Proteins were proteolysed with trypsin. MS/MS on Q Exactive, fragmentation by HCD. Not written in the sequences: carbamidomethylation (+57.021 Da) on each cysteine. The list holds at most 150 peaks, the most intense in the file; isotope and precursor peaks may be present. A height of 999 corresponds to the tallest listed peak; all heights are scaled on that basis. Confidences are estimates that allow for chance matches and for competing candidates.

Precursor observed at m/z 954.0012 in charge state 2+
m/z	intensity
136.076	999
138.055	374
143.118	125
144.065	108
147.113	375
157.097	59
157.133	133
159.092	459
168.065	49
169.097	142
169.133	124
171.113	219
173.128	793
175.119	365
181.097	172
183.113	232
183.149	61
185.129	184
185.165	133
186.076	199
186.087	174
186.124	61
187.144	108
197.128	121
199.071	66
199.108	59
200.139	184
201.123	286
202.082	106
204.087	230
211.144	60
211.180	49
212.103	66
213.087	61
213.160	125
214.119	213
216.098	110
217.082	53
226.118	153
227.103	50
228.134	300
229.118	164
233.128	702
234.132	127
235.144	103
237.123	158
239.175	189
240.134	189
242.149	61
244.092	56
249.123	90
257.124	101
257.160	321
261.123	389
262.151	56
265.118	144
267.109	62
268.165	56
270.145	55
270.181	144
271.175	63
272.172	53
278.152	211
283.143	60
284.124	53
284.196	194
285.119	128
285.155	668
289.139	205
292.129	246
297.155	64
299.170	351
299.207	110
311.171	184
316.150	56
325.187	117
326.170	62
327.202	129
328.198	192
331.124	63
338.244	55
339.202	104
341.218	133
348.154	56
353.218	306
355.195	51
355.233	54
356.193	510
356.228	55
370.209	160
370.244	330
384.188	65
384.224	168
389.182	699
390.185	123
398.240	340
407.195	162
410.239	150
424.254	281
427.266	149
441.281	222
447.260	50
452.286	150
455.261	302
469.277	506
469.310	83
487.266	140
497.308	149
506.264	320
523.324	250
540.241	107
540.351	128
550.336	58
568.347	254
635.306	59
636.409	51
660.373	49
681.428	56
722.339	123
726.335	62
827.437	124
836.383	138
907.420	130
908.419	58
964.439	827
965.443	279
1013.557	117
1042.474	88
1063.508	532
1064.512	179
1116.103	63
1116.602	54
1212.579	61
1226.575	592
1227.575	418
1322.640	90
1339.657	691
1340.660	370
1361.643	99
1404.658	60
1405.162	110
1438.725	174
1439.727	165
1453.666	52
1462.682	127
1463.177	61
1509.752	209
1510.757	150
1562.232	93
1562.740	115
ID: LAGGVAVLYVGANSEVEMK
Chance of being right: 0.99
Alternative assignments: none in contention
Elemental formula: C84H139N21O27S
Explained intensity: 48%
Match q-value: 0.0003
Measured neutral mass: 1905.988 Da
Order not fixed by the main ion series: L1-A2
Identified fragments: 136.076 (Y immonium); 147.113 (y1); 157.133 (a2); 185.129 (b2); 186.087 (int. AGG); 214.119 (int. GGV); 228.134 (int. GVA); 242.149 (b3); 261.123 (y2-NH3); 270.181 (int. VAV); 271.175 (a4); 278.152 (y2); 284.196 (int. AVL); 285.155 (int. AGGV); 299.170 (b4); 316.150 (int. SEV); 327.202 (int. GVAV); 331.124 (int. NSE); 370.244 (a5); 389.182 (y3-H2O); 390.185 (y3-H2O 13C); 398.240 (b5); 407.195 (y3); 441.281 (a6); 447.260 (int. AVLY); 469.277 (b6); 506.264 (y4); 540.351 (a7); 550.336 (b7-H2O); 568.347 (b7); 635.306 (y5); 681.428 (b8); 722.339 (y6); 836.383 (y7); 907.420 (y8); 908.419 (y8 13C); 964.439 (y9); 965.443 (y9 13C); 1063.508 (y10); 1064.512 (y10 13C); 1226.575 (y11); 1227.575 (y11 13C); 1322.640 (y12-NH3); 1339.657 (y12); 1340.660 (y12 13C); 1438.725 (y13); 1439.727 (y13 13C); 1509.752 (y14); 1510.757 (y14 13C)